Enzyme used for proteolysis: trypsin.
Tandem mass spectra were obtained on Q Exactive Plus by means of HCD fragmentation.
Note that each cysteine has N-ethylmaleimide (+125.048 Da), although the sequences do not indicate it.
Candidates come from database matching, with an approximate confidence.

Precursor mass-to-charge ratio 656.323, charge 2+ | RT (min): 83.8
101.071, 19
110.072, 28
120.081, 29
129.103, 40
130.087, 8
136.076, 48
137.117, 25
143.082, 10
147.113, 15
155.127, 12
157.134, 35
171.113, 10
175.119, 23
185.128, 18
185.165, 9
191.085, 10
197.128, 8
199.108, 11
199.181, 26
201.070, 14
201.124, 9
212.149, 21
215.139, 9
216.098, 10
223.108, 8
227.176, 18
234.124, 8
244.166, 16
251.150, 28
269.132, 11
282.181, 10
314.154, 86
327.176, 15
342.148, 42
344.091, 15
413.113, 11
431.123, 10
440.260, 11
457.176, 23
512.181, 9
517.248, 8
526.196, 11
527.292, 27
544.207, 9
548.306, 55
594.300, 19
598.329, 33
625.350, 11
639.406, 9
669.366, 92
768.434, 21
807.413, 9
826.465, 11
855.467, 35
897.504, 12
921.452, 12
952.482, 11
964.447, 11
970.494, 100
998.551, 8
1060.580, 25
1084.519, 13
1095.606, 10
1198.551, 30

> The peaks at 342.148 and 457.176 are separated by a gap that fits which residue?
The two peaks differ by 115.028; this matches aspartate (D), residue mass 115.027.

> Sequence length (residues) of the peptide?
Its length is 12 residues.

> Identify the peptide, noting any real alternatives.
* LCDSVAASLDGK(+8.01) (prob. 99%)

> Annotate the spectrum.
y_1-18	137.117
int(AA)	143.082
y_1	155.127
int(VA)	171.113
int(SL)	201.124
y_2	212.149
a_2	314.154
y_3	327.176
b_2	342.148
int(CD)	344.091
int(CDS-18)	413.113
int(CDS)	431.123
y_4	440.260
b_3	457.176
b_4-18	526.196
y_5	527.292
b_4	544.207
y_6	598.329
y_7	669.366
y_8	768.434
y_9	855.467
y_10-18	952.482
y_10	970.494
y_11	1198.551

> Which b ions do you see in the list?
b2, b3 and b4.